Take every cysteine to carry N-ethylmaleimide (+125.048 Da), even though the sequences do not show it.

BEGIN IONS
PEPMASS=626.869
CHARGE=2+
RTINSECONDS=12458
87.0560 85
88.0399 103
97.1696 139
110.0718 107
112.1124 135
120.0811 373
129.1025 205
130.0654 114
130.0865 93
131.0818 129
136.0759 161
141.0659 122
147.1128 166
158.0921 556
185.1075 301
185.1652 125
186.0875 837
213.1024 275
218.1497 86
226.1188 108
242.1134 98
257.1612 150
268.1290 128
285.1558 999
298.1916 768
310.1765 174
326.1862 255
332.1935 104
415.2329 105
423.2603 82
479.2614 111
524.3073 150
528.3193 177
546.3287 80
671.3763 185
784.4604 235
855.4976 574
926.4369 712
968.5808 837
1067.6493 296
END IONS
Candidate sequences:
  NAVLAIFTIYK, 0.99
Chemical formula: C61H97N13O15
Calculated monoisotopic mass: 1251.7227 Da
Intensity explained: 60%
Species: Drosophila melanogaster
Measured neutral mass: 1251.723 Da
Order not shown by the fragments: N1-A2
Identified fragments: 285.1558 = b3 | 186.0875 = b2 | 968.5808 = y8 | 855.4976 = y7 | 158.0921 = a2 | 120.0811 = F immonium | 1067.6493 = y9 | 784.4604 = y6 | 129.1025 = y1-H2O | 671.3763 = y5 | 310.1765 = y2 | 147.1128 = y1 | 136.0759 = Y immonium | 524.3073 = y4 | 257.1612 = a3 | 268.1290 = b3-NH3 | 130.0865 = y1-NH3 | 87.0560 = a1 | 423.2603 = y3

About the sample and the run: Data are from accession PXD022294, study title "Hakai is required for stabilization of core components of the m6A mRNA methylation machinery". Sample: Drosophila melanogaster. Recorded for this sample: strain: S2R+; material: cells; genotype: control knockdown (lacZ dsRNA). Cleavage enzyme: trypsin. Run on Q Exactive Plus, fragmented with HCD.